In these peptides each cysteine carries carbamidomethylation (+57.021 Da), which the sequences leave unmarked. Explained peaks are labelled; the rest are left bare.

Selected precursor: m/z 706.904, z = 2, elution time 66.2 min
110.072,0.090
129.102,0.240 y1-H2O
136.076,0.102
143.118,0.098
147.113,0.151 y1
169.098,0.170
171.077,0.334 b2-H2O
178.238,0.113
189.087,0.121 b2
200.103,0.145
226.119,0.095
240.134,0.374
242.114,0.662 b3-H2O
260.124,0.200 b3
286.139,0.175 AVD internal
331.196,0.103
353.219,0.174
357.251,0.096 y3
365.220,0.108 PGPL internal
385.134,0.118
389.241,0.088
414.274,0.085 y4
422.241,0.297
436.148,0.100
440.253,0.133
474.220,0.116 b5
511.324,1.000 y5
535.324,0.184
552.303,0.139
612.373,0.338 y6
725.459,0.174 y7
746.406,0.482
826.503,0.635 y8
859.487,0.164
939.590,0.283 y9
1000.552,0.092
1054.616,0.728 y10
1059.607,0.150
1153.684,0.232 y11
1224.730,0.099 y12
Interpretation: STAVDITITPGPLK, probability 0.99
Molecular formula: C63H109N15O21
Theoretical neutral mass: 1411.7922 Da
Matched intensity: 63%
Cleavages seen: 11 of 13
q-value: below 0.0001
Protein match: Beta-lactamase-like protein (Moth_0269, Q2RLT5)
Observed mass: 1411.793 Da
Order taken from the database: S1-T2, P12-L13

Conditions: The sample analysed here came from Moorella thermoacetica ATCC 39073. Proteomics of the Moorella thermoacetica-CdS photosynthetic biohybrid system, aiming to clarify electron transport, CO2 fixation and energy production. Sample details: strain: ATCC 39073. Proteins were proteolysed with trypsin. Acquisition: HCD on Orbitrap Fusion Lumos.